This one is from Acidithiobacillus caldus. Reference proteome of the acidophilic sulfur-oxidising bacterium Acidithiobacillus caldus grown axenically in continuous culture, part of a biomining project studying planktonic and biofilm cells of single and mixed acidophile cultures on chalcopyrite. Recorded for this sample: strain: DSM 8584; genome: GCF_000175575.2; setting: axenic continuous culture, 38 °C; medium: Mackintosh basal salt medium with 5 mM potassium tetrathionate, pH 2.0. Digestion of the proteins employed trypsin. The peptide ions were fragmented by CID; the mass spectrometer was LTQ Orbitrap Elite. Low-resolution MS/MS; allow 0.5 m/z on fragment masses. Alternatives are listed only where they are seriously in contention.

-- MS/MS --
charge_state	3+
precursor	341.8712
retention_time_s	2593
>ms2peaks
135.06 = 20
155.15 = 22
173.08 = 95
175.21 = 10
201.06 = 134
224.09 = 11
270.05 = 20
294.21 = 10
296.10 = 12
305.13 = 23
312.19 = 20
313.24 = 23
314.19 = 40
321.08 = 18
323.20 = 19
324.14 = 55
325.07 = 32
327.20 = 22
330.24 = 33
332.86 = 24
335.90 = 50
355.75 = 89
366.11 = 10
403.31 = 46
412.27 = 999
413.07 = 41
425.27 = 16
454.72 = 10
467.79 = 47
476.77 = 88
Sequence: AELTALLHR (almost certain, 99%)
Modified residues: none
Chemical formula: C45H78N14O13
Theoretical neutral mass: 1022.5873 Da
Precursor mass error: +4.4 ppm
Explained intensity: 72%
Cleavages seen: 4 of 8
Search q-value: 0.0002
Protein match: Ornithine carbamoyltransferase (BAE27_13305, A0A1E7YJZ5)
Position in protein: 16-24
Protein's organism: Acidithiobacillus caldus
Precursor neutral mass: 1022.592 Da
Assignments: y7²⁺ (412.27), b2 (201.06), a2 (173.08), y6²⁺ (355.75), y8²⁺ (476.77), b3 (314.19), y5²⁺ (305.13)